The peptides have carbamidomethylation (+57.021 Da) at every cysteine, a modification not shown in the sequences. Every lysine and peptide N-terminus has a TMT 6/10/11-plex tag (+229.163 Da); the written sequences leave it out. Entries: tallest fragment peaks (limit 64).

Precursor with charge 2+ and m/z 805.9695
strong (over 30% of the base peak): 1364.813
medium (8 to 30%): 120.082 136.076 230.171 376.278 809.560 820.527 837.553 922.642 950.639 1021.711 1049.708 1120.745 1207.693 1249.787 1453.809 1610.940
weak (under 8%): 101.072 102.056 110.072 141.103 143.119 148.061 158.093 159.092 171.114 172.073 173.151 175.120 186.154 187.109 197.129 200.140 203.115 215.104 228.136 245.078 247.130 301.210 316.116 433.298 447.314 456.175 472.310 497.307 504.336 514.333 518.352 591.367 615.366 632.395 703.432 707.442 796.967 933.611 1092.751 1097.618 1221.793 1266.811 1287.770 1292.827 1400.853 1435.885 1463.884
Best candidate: AGRPLLIVAEDVE, 99%
PTMs: only the fixed ones; Elemental formula: C69[13C]4H124N17[15N]O22; Calculated monoisotopic mass: 1609.9242 Da; Bond coverage: 9 of 12; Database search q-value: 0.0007; Protein match: Chaperonin GroEL (groEL, Q0KDR7); Measured neutral mass: 1609.924 Da; Residues the ladder does not order: G2-R3, P4-L6
Fragment ions:
148.061: y1
247.130: y2
1097.618: y10
301.210: b1
514.333: b3
837.553: b6
950.639: b7
1049.708: b8
1120.745: b9
1249.787: b10
1364.813: b11
1463.884: b12
497.307: b3-NH3
707.442: b5-NH3
820.527: b6-NH3
933.611: b7-NH3
809.560: a6
922.642: a7
1021.711: a8
1092.751: a9
1221.793: a10
1435.885: a12
796.967: prec-H2O^2
1610.940: prec
143.119: internal VA-CO
171.114: internal VA
187.109: internal DV-CO
215.104: internal DV
245.078: internal ED
316.116: internal AED
102.056: immonium E
230.171: cleaved tag

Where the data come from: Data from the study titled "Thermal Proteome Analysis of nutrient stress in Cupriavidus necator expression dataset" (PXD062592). Sample from Cupriavidus necator H16. Conditions of this sample: strain: H16; material: cells. The peptides result from digestion with trypsin. What were the spectra measured on? Q Exactive. Fragment peaks have been charge-reduced to 1+ wherever their charge could be determined.